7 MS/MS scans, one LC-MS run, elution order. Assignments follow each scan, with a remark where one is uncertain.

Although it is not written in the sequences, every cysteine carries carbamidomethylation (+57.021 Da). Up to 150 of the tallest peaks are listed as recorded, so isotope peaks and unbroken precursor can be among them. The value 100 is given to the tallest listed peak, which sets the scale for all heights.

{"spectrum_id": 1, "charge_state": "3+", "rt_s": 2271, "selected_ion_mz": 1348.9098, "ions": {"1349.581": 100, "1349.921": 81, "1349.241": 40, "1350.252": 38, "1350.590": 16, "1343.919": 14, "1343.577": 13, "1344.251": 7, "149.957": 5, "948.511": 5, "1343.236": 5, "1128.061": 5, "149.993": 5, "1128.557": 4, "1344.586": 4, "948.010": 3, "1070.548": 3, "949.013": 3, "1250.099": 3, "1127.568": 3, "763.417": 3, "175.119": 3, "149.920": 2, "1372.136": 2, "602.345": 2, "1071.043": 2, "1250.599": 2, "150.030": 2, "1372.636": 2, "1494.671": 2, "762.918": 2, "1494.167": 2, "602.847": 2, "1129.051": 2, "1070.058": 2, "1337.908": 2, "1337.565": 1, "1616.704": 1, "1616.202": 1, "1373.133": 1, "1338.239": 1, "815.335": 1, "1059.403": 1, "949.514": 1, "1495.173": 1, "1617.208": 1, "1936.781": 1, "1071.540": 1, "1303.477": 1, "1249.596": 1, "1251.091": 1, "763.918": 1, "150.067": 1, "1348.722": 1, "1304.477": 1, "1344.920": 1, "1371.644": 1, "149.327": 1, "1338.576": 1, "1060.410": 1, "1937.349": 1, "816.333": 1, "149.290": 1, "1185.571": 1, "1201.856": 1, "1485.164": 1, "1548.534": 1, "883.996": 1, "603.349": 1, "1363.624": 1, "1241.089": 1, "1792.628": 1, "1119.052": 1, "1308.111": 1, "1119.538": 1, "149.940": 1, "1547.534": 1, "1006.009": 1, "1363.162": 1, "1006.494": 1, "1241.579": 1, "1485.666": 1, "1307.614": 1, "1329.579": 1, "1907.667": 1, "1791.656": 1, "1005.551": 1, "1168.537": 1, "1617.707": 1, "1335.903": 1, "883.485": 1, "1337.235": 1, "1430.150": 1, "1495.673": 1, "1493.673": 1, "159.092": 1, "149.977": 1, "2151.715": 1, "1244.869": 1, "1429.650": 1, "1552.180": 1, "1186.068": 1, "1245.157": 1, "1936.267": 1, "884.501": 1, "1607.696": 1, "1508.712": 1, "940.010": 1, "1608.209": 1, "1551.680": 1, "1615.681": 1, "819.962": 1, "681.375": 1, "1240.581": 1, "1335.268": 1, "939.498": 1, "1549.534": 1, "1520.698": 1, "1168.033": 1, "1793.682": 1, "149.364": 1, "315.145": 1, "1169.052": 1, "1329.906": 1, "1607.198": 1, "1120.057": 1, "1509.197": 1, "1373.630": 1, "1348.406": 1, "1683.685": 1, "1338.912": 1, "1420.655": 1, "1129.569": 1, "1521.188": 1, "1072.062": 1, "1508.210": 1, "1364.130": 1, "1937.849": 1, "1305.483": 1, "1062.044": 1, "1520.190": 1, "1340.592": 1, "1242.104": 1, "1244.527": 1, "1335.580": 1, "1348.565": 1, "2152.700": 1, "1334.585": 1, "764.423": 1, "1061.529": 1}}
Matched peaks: prec-NH3(3+) 13C2 1343.919; prec-NH3(3+) 13C 1343.577; prec-NH3(3+) 13C3 1344.251; y16(2+) 13C 948.511; prec-NH3(3+) 1343.236; y19(2+) 13C 1128.061; y19(2+) 13C2 1128.557; y16(2+) 948.010; y16(2+) 13C2 949.013; y19(2+) 1127.568; y13(2+) 13C 763.417; y1 175.119; y23(2+) 13C 1372.136; y10(2+) 602.345; y23(2+) 13C2 1372.636; y13(2+) 762.918; y10(2+) 13C 602.847; y19(2+) 13C3 1129.051; y18(2+) 1070.058; y23(2+) 13C3 1373.133; b6 815.335; b8 1059.403; y16(2+) 13C3 949.514; b10 1303.477; y21(2+) 1249.596; y13(2+) 13C2 763.918; b10 13C 1304.477; y23(2+) 1371.644; b8 13C 1060.410; b6 13C 816.333; y25-NH3(2+) 1485.164; b12 13C 1548.534; y10(2+) 13C2 603.349; y21-H2O(2+) 13C 1241.089; y19-NH3(2+) 1119.052; b12 1547.534; y25-NH3(2+) 13C 1485.666; y15(2+) 883.485; y25(2+) 1493.673; immonium W 159.092; y27-NH3(2+) 13C 1607.696; y27-NH3(2+) 13C2 1608.209; y27(2+) 1615.681; y6 681.375; y21-H2O(2+) 1240.581; y16-NH3(2+) 939.498; b12 13C2 1549.534; b2 315.145; y27-NH3(2+) 1607.198; b10 13C2 1305.483; y13(2+) 13C3 764.423; y18-NH3(2+) 1061.529
Shortlist:
1) WQEQQDEDEDEDEDDEDEQIPSHPP(ox)RRPSHGKR, probability 0.30
2) WQEQQDEDEDEDEDDEDEQIPSHP(ox)PRRPSHGKR, probability 0.30
3) WQEQQDEDEDEDEDDEDEQIPSHPPRRP(ox)SHGKR, probability 0.10
4) none of these, probability 0.30
Precursor neutral mass: 4043.708 Da

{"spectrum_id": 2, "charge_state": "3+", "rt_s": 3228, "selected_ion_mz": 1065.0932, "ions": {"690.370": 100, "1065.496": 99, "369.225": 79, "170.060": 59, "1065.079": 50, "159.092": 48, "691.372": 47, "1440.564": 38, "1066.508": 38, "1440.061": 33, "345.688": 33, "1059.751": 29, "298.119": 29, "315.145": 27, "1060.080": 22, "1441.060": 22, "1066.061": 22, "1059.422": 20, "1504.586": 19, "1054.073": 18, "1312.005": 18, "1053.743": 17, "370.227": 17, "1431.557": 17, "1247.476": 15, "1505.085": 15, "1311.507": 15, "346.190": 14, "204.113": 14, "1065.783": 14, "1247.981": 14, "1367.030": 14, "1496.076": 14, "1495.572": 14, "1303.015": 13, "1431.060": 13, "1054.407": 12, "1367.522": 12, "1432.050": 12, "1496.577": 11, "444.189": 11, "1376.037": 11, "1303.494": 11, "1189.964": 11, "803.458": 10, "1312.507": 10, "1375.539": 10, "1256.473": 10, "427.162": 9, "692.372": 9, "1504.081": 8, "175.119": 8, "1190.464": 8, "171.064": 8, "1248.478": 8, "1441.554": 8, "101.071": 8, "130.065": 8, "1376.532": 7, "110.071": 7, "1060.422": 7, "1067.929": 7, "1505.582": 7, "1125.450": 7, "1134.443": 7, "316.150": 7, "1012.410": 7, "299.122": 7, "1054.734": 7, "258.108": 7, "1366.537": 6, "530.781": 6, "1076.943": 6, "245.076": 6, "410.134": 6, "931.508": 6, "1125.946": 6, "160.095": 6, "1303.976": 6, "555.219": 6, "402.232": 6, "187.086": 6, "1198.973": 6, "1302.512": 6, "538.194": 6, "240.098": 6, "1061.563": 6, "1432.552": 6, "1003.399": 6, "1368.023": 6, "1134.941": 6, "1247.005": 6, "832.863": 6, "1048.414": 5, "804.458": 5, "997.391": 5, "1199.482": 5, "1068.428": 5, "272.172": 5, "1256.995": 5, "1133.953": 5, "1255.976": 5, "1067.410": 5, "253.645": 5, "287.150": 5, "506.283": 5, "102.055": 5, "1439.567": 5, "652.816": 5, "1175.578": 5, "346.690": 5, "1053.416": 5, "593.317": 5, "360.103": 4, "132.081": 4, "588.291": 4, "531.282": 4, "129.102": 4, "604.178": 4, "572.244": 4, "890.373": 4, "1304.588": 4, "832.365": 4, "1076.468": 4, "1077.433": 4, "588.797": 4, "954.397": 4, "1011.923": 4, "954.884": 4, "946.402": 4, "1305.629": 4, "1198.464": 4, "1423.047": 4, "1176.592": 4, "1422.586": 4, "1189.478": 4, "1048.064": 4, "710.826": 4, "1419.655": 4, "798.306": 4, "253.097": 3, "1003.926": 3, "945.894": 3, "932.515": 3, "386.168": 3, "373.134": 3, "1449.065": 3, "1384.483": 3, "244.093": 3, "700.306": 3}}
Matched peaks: no assignments
Shortlist: no confident match
Precursor neutral mass: 3192.258 Da

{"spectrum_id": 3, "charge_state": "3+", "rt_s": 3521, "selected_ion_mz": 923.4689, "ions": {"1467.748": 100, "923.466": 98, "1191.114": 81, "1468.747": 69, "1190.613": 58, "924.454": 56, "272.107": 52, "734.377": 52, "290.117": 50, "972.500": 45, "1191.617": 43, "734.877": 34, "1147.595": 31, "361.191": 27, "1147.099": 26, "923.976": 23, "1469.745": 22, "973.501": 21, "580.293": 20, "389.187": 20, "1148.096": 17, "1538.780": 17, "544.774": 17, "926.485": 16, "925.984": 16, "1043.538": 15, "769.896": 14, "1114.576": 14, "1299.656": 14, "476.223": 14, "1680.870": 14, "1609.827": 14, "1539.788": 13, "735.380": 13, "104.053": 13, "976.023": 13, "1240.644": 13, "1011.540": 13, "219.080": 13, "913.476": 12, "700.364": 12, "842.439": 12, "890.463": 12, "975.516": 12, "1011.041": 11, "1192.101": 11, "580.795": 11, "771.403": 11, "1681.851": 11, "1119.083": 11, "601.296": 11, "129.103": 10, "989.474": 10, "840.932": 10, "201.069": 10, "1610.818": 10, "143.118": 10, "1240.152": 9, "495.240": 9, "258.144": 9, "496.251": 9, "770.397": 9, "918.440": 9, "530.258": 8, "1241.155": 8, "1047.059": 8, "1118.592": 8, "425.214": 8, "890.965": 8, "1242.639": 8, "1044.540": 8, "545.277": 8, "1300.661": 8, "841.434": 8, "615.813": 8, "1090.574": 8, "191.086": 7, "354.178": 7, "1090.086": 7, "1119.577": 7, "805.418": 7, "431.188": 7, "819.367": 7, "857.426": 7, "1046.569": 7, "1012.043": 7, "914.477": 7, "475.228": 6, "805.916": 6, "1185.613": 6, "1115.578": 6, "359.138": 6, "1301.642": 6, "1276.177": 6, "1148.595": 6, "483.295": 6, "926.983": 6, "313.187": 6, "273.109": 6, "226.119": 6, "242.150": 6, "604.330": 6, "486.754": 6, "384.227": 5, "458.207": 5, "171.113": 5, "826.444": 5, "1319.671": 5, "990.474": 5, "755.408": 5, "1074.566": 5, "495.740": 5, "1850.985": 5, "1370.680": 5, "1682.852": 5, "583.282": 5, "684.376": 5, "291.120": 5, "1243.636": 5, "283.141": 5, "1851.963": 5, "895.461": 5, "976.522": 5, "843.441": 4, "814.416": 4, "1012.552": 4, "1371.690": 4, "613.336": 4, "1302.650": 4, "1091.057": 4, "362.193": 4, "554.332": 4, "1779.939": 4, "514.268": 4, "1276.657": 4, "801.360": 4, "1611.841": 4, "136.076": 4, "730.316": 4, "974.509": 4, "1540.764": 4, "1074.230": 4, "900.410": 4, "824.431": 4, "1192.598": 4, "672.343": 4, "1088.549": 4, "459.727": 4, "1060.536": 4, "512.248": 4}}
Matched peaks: y16 1467.748; prec(3+) 923.466; y28(2+) 13C 1191.114; y16 13C 1468.747; y28(2+) 1190.613; b3-H2O 272.107; y16(2+) 734.377; b3 290.117; y9 972.500; y28(2+) 13C2 1191.617; y16(2+) 13C 734.877; y27(2+) 13C 1147.595; a4 361.191; y27(2+) 1147.099; y16 13C2 1469.745; y9 13C 973.501; b4 389.187; y27(2+) 13C2 1148.096; y17 1538.780; y21(2+) 13C 926.485; y21(2+) 925.984; y10 1043.538; y17(2+) 769.896; y11 1114.576; y14 1299.656; b5 476.223; y19 1680.870; y18 1609.827; y17 13C 1539.788; y16(2+) 13C2 735.380; immonium M 104.053; y22(2+) 13C 976.023; y29(2+) 13C 1240.644; y23(2+) 13C 1011.540; b2 219.080; y20(2+) 890.463; y22(2+) 975.516; y23(2+) 1011.041; y1-H2O 129.103; b12 989.474; y19(2+) 840.932; b2-H2O 201.069; y18 13C 1610.818; internal AV-CO 143.118; y29(2+) 1240.152; y2-H2O 258.144; y17(2+) 13C 770.397; b11 918.440; y29(2+) 13C2 1241.155; y26(2+) 1118.592; internal PAGGAA 425.214; y20(2+) 13C 890.965; y13 1242.639; y10 13C 1044.540; y14 13C 1300.661; y19(2+) 13C 841.434; a2 191.086; internal PAGGA 354.178; y25(2+) 1090.086; y18(2+) 805.418; b10 819.367; y8-H2O 857.426; y24(2+) 1046.569; y23(2+) 13C2 1012.043; y18(2+) 13C 805.916; y12 1185.613; y11 13C 1115.578; b16 1301.642; y27(2+) 13C3 1148.595; y21(2+) 13C2 926.983; internal AAVA 313.187; b3-H2O 13C 273.109; internal PAG 226.119; internal AAV 242.150; y5 604.330; y9(2+) 486.754; b5-H2O 458.207; internal AV 171.113; b12 13C 990.474; y21 1850.985; y15 1370.680; b3 13C 291.120; y13 13C 1243.636; internal PAGG 283.141; y22(2+) 13C2 976.522; y23(2+) 13C3 1012.552; y15 13C 1371.690; b16 13C 1302.650; a4 13C 362.193; y20 1779.939; b10-H2O 801.360; b9-H2O 730.316; y9 13C2 974.509; b11-H2O 900.410; b13 1088.549
Shortlist:
1) MSAVSGGSAAVAVAAAPAGGAAAPAAEAKEEK, probability 0.75
2) none of these, probability 0.25
Precursor neutral mass: 2767.385 Da

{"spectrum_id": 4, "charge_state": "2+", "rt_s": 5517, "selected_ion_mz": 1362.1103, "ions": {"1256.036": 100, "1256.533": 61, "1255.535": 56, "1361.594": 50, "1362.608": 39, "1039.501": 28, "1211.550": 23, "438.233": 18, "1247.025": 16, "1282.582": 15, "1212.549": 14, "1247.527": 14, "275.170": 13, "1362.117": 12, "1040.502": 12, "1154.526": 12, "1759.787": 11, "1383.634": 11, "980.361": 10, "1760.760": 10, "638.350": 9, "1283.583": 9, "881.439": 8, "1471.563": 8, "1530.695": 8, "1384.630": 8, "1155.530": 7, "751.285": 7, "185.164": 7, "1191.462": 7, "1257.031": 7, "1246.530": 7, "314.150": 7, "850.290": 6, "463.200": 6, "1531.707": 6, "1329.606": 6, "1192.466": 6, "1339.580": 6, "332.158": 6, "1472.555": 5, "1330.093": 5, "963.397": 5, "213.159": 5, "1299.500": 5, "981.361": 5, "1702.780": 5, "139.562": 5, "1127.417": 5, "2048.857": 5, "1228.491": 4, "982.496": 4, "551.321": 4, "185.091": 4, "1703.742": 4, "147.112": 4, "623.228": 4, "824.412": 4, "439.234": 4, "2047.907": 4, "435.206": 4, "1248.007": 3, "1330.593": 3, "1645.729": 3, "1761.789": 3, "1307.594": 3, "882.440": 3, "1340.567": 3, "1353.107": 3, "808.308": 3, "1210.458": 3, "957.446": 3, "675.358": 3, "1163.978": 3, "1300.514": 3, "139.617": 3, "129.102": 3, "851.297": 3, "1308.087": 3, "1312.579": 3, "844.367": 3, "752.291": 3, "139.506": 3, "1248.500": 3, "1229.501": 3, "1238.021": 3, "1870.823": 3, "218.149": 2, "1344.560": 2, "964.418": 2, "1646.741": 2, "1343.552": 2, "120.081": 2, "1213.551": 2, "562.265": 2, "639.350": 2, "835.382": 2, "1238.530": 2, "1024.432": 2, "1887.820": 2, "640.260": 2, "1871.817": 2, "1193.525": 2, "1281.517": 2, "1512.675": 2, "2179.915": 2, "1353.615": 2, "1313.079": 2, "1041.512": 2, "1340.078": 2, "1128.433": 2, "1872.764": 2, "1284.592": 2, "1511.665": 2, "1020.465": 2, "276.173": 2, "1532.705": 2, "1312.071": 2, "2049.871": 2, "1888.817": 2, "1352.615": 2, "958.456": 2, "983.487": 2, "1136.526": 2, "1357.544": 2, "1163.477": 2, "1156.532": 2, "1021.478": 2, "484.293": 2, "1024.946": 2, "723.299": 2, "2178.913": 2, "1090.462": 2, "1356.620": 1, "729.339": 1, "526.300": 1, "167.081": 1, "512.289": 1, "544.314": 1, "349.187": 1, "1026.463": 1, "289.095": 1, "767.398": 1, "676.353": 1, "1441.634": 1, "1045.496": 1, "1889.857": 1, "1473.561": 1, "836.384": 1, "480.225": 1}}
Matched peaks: y25(2+) 13C 1256.036; y25(2+) 13C2 1256.533; y25(2+) 1255.535; y11 1039.501; y13 1211.550; y4 438.233; y25-NH3(2+) 1247.025; y14 1282.582; y13 13C 1212.549; y25-NH3(2+) 13C 1247.527; y3 275.170; y11 13C 1040.502; y12 1154.526; y19 1759.787; y15 1383.634; y6 638.350; y14 13C 1283.583; y9 881.439; y16 1530.695; y15 13C 1384.630; y12 13C 1155.530; internal PSFMCQ 751.285; a2 185.164; y25(2+) 13C3 1257.031; y25-H2O(2+) 1246.530; internal PSF-H2O 314.150; internal PSFM 463.200; y16 13C 1531.707; b12 1339.580; internal PSF 332.158; b2 213.159; y10 982.496; y5 551.321; internal PS 185.091; y1 147.112; internal PSFMC 623.228; y8 824.412; y4 13C 439.234; y17 1645.729; y9 13C 882.440; prec-H2O(2+) 13C 1353.107; b6 675.358; y23(2+) 13C 1163.978; y1-H2O 129.102; y26(2+) 13C 1312.579; internal PSFMCQ 13C 752.291; y20-NH3 1870.823; y2 218.149; y17 13C 1646.741; immonium F 120.081; y13 13C2 1213.551; y6 13C 639.350; b7 835.382; y21(2+) 1024.432; y20 1887.820; y20-NH3 13C 1871.817; y13-H2O 1193.525; y16-H2O 1512.675; y22 13C 2179.915; prec-H2O(2+) 13C2 1353.615; y26(2+) 13C2 1313.079; y11 13C2 1041.512; y14 13C2 1284.592; b14 1511.665; b9 1020.465; y3 13C 276.173; y16 13C2 1532.705; y26(2+) 1312.071; y20 13C 1888.817; prec-H2O(2+) 1352.615; y12-H2O 1136.526; y23(2+) 1163.477; y12 13C2 1156.532; y22 2178.913; b5-H2O 526.300; internal PS-H2O 167.081; b5 544.314; internal CQ 289.095; y7 767.398; b7 13C 836.384
Shortlist:
1) VIPSFMCQGGDFTAGN(deam)GTGGESIYGAK as its M+1 isotope, probability 0.90
Matched intensity: 67%
Precursor neutral mass: 2722.206 Da (M+1 peak)
Order taken from the database: P3-S4

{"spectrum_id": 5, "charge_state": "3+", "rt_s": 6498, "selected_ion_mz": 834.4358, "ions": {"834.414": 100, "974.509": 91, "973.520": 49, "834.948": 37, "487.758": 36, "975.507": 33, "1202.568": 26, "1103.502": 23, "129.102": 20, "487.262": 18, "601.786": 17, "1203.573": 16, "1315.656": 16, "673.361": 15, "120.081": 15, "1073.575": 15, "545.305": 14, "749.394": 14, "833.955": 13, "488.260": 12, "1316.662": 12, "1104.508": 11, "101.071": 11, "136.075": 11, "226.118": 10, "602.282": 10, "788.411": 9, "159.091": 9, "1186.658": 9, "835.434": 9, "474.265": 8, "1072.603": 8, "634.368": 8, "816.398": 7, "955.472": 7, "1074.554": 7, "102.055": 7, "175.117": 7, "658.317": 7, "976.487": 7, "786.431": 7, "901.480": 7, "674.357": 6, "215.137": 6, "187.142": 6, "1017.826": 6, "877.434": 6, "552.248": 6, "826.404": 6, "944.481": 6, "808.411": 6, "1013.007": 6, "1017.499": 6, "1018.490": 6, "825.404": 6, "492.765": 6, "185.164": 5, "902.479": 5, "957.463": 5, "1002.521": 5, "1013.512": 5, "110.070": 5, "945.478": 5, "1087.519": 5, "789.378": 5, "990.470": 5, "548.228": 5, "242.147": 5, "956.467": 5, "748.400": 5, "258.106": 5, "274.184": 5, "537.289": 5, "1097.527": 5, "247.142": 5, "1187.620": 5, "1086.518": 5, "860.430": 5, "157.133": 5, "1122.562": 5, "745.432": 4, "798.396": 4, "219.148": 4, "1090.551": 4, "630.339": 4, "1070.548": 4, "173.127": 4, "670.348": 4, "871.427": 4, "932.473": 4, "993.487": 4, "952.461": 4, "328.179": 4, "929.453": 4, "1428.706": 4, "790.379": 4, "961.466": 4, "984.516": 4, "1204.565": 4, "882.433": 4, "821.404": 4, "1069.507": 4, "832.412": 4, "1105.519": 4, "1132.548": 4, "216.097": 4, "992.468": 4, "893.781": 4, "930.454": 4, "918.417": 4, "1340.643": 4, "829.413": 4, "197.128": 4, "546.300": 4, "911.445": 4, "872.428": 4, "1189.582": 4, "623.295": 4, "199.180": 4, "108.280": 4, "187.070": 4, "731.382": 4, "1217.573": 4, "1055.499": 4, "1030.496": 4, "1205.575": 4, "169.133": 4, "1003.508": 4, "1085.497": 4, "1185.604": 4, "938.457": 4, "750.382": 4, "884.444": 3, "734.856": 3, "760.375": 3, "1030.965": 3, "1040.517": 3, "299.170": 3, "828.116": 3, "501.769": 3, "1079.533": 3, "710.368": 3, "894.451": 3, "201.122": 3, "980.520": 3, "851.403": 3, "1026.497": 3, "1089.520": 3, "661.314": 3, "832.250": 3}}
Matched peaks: y9 974.509; y9(2+) 487.758; y9 13C 975.507; b11 1202.568; b10 1103.502; b11 13C 1203.573; b12 1315.656; immonium F 120.081; y10 1073.575; y7 749.394; y9(2+) 13C 488.260; b12 13C 1316.662; b10 13C 1104.508; immonium Q 101.071; y11 1186.658; y6 634.368; immonium E 102.055; y1 175.117; internal PQN(deam)FAV 658.317; b7 789.378; y10(2+) 537.289; b2 247.142; y8-NH3 860.430; a2 219.148; b7 13C 790.379; b10 13C2 1105.519; b8 918.417; b10-H2O 1085.497; b6 661.314
Shortlist:
1) VFDGELQEGQVLIVPQN(deam)FAVAAR, probability 0.95
Matched intensity: 33%
Precursor neutral mass: 2500.286 Da
Order taken from the database: V1-F2, D3-L6, G9-Q10, P15-Q16, F18-A22

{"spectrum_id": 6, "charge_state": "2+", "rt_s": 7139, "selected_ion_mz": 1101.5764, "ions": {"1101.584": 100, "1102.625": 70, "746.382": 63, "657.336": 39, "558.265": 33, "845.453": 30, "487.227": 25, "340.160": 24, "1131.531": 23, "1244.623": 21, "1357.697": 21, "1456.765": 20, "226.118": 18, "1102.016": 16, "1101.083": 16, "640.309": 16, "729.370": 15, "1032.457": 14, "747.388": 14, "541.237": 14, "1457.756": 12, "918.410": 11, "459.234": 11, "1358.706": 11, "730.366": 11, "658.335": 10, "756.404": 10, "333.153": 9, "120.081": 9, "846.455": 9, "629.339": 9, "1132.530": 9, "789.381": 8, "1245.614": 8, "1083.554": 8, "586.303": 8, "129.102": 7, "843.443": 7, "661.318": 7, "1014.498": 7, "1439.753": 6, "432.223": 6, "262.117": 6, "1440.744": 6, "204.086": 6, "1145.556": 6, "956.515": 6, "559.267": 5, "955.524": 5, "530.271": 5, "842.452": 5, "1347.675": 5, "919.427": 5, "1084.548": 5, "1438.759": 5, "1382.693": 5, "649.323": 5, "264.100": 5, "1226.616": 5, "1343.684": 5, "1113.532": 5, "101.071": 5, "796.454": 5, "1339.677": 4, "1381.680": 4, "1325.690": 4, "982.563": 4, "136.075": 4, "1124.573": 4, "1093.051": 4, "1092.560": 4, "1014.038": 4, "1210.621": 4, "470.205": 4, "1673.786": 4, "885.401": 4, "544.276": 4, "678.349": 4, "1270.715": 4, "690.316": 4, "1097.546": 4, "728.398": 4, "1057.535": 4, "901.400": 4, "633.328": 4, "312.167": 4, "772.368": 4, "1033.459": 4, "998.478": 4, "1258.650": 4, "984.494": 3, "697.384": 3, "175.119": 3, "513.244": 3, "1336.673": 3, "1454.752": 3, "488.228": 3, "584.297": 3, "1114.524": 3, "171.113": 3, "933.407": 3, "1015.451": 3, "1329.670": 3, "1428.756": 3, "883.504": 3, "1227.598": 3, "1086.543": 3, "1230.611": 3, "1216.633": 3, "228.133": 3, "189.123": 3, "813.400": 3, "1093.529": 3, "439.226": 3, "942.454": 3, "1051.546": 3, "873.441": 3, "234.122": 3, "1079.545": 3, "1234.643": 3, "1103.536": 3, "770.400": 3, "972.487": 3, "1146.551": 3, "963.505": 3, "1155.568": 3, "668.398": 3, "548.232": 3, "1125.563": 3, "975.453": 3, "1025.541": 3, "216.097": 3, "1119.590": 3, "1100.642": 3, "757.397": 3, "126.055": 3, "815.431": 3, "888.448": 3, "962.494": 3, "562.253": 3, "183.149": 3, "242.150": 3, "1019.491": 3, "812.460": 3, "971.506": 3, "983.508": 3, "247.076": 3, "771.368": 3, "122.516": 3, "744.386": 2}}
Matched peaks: y7 746.382; internal PQNFAV 657.336; internal PQNFA 558.265; y8 845.453; internal PQNF 487.227; internal PQN 340.160; b11 1131.531; b12 1244.623; b13 1357.697; b14 1456.765; b10 1032.457; y7 13C 747.388; b8 918.410; b13 13C 1358.706; internal PQNFAV 13C 658.335; internal NFA 333.153; immonium F 120.081; y8 13C 846.455; b11 13C 1132.530; b7 789.381; b6 661.318; b14-NH3 1439.753; internal NFAV 432.223; b14-NH3 13C 1440.744; internal PQNFA 13C 559.267; b14-H2O 1438.759; y6 649.323; b12-H2O 1226.616; b11-H2O 1113.532; immonium Q 101.071; b13-H2O 1339.677; prec-H2O(2+) 1092.560; b8-NH3 901.400; b10 13C 1033.459; internal PQNF 13C 488.228; y2-H2O 171.113; b10-NH3 1015.451; b12-NH3 1227.598; y2 189.123; internal VPQN 439.226; a11 1103.536; b5 548.232; b9 975.453; y3-H2O 242.150; b7-H2O 771.368
Shortlist:
1) VFDGELQEGGVLIVPQNFAVA, probability 0.99
Matched intensity: 43%
Precursor neutral mass: 2201.138 Da
Order taken from the database: V1-E5, Q16-A19, V20-A21

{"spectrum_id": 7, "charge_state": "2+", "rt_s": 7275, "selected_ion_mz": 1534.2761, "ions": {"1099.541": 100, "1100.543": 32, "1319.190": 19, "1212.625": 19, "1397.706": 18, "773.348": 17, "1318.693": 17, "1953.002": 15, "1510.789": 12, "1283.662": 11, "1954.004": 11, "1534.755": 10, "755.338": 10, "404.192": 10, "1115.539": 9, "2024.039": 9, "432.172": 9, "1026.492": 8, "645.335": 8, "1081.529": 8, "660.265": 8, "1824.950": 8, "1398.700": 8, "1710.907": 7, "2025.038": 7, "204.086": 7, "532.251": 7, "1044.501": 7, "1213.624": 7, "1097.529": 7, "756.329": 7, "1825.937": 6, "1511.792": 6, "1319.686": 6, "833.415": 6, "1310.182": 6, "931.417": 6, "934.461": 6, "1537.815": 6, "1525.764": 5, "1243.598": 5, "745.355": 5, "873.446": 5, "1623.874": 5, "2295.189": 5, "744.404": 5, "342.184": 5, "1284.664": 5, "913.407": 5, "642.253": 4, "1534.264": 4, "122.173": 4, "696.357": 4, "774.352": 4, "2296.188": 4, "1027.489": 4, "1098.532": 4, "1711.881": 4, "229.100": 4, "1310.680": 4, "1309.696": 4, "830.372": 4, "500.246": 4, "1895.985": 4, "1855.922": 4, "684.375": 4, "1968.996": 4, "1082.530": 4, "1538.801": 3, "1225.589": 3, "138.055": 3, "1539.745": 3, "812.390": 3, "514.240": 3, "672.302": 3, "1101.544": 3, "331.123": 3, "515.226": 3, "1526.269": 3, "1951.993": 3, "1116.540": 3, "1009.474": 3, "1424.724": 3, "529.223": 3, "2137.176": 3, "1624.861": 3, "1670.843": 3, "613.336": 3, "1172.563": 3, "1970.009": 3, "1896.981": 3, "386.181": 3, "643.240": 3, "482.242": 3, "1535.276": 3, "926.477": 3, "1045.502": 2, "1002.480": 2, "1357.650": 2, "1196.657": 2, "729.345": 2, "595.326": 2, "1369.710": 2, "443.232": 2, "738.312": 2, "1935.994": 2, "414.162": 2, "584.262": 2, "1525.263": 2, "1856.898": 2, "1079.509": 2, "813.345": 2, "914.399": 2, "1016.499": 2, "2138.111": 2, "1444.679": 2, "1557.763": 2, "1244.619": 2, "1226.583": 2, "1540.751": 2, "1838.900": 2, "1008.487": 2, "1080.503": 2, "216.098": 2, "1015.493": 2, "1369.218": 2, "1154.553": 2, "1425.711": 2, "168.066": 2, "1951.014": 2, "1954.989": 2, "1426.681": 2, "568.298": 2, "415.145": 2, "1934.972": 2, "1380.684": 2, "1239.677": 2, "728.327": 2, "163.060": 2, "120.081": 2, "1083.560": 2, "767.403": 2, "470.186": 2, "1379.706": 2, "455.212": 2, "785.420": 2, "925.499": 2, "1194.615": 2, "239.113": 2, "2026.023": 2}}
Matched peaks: y9 1099.541; y9 13C 1100.543; y25(2+) 13C 1319.190; y10 1212.625; y12 1397.706; b7 773.348; y25(2+) 1318.693; y18 1953.002; y13 1510.789; y11 1283.662; y18 13C 1954.004; prec(2+) 13C 1534.755; b7-H2O 755.338; y3 404.192; b11 1115.539; y19 2024.039; b4 432.172; b10-H2O 1026.492; y5 645.335; y9-H2O 1081.529; b6 660.265; y16 1824.950; y12 13C 1398.700; y15 1710.907; y19 13C 2025.038; y4 532.251; b10 1044.501; y10 13C 1213.624; b11-H2O 1097.529; b7-NH3 756.329; y13 13C 1511.792; y25(2+) 13C2 1319.686; b9 931.417; prec-NH3(2+) 1525.764; b13 1243.598; a7 745.355; y7 873.446; y14 1623.874; y22 2295.189; y6 744.404; internal PMI 342.184; y11 13C 1284.664; b9-H2O 913.407; b6-H2O 642.253; prec(2+) 1534.264; internal PEEVIQ 696.357; b7 13C 774.352; y22 13C 2296.188; b10-H2O 13C 1027.489; b11-H2O 13C 1098.532; internal PM 229.100; y25-H2O(2+) 1309.696; b8 830.372; y17 1895.985; b19 1855.922; b20 1968.996; y9-H2O 13C 1082.530; b13-H2O 1225.589; b16-H2O 1539.745; y4-H2O 514.240; y9 13C2 1101.544; b3 331.123; y4-NH3 515.226; prec-NH3(2+) 13C 1526.269; b20-NH3 1951.993; b11 13C 1116.540; b5 529.223; b17 1670.843; internal PMIGTL 613.336; b12 1172.563; b20 13C 1970.009; y17 13C 1896.981; y3-H2O 386.181; b6-NH3 643.240; b10 13C 1045.502; y8 1002.480; b14 1357.650; y26(2+) 13C 1369.710; internal TPMI 443.232; y18-NH3 1935.994; b4-H2O 414.162; prec-H2O(2+) 1525.263; b8-NH3 813.345; b9-NH3 914.399; b15 1444.679; b16 1557.763; b13-H2O 13C 1226.583; b16-H2O 13C 1540.751; b19-NH3 1838.900; b2 216.098; y26(2+) 1369.218; b12-H2O 1154.553; internal PEEVI 568.298; b4-NH3 415.145; y12-NH3 1380.684; immonium F 120.081; y12-H2O 1379.706; internal PEEV 455.212; y10-H2O 1194.615; internal HT 239.113
Shortlist:
1) TNDTPMIGTLAGANSLLNALPEEVIQHTF, probability 0.99
Matched intensity: 82%
Precursor neutral mass: 3066.538 Da
Order taken from the database: T1-N2, H27-F29

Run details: Conditions of this sample: material: tempeh; extract: SDS lysate, S-Trap tryptic peptides. enzyme=trypsin. Fragmentation by HCD; spectra measured on Orbitrap Exploris 480.